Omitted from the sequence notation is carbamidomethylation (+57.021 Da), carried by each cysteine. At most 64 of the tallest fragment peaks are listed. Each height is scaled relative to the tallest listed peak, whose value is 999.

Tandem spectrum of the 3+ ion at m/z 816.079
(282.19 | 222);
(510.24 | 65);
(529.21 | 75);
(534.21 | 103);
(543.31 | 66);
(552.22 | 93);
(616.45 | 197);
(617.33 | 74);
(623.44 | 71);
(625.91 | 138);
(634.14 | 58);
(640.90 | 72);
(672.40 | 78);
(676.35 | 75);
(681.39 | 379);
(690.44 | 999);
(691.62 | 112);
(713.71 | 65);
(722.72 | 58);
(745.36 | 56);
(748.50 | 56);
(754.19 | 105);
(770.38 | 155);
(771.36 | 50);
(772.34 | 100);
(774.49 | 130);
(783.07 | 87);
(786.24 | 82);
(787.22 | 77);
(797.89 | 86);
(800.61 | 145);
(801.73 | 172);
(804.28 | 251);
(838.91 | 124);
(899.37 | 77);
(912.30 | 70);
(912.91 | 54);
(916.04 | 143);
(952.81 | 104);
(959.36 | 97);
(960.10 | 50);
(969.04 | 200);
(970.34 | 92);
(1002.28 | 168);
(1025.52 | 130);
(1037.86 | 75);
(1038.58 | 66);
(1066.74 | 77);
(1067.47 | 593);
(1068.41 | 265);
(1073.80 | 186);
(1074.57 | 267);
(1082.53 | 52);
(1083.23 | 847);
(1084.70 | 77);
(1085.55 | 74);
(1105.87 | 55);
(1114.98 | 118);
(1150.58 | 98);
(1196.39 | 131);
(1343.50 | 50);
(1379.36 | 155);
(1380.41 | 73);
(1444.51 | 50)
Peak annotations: 282.19 [y2 +TR(+6.02)] | 510.24 [y4 +ID] | 623.44 [y5 +I] | 770.38 [y6 +F] | 899.37 [y7 +E] | 970.34 [y8 +A] | 1067.47 [y9 +P] | 534.21 [y9++] | 1196.39 [y10 +E] | 1343.50 [y11 +F] | 672.40 [y11++] | 1444.51 [y12 +T] | 722.72 [y12++] | 952.81 [y16++] | 1037.86 [y18++ +GL] | 754.19 [y20+++ +GQ] | 1002.28 [b10] | 552.22 [b11++ +T] | 625.91 [b12++ +F] | 1379.36 [b13 +E] | 690.44 [b13++] | 774.49 [b15++ +PA] | 838.91 [b16++ +E] | 912.30 [b17++ +F] | 969.04 [b18++ +I] | 1025.52 [b19++ +I] | 1083.23 [b20++ +D] | 713.71 [y12-H2O++] | 543.31 [b11-H2O++] | 681.39 [b13-H2O++] | 1073.80 [b20-H2O++] | 783.07 [y21+++ or y13-NH3++] | 771.36 [y6 M+1] | 1068.41 [y9 M+1] | 1380.41 [b13 M+1]
Sequences that fit:
#1 VSGQGLHEGHTFEPAEFIIDTR(+6.02) (confidence 99%)
PTMs: a heavy SILAC label on R22 | Molecular formula: C102[13C]6H162N30O35 | Theoretical neutral mass: 2445.2020 Da | Explained intensity: 68% | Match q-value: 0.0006 | Species: Mus musculus

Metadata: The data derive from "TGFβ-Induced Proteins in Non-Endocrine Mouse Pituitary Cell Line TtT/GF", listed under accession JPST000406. The specimen is from Mus musculus. Experimental condition: strain: TtT/GF; material: cultured cells; silac mix: vehicle (light) and SB431542 TGFβ receptor I inhibitor (heavy); fraction: fraction 5. The protease here was trypsin. Tandem mass spectra were obtained on LTQ Orbitrap. The fragment scans are low resolution (about ±0.5 m/z).